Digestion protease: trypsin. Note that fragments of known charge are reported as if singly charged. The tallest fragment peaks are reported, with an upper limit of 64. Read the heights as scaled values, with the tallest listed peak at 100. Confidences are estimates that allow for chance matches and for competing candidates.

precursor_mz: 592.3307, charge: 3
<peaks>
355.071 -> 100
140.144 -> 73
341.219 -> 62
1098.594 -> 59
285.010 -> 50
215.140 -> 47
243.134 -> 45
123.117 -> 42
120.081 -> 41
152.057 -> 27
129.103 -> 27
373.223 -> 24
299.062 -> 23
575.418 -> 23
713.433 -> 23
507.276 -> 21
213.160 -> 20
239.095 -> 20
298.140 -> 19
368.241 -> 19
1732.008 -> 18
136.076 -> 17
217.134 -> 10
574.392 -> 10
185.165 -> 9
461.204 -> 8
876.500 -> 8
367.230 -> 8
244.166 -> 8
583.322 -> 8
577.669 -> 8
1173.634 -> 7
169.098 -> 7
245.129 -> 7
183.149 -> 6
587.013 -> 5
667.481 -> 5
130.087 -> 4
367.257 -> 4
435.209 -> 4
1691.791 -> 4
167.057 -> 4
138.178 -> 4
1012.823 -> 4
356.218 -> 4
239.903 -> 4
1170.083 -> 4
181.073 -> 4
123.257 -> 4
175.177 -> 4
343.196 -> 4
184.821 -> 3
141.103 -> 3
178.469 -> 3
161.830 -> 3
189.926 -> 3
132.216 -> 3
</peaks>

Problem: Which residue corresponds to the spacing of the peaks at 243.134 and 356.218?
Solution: Delta = 113.084; match: leucine or isoleucine (L/I) (residue mass 113.084).

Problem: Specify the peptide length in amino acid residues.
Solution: Residues: 15.

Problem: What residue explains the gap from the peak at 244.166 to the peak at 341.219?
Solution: With a residue mass of 97.053, proline (P) matches the gap of 97.053.

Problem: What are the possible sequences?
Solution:
1) IEIVFPAEYPFKPPK [firm, 99%]

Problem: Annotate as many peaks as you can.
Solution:
120.081  Imm-F
129.103  y1-H2O
130.087  y1-NH3
136.076  Imm-Y
215.140  a2
243.134  b2
244.166  y2
298.140  int. PAE
341.219  y3
356.218  b3
373.223  int. PFK
461.204  int. PAEY
713.433  y6
876.500  y7
1173.634  y10

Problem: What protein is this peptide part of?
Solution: E2 ubiquitin-conjugating enzyme (A0A913WSW8), residues 53 to 67.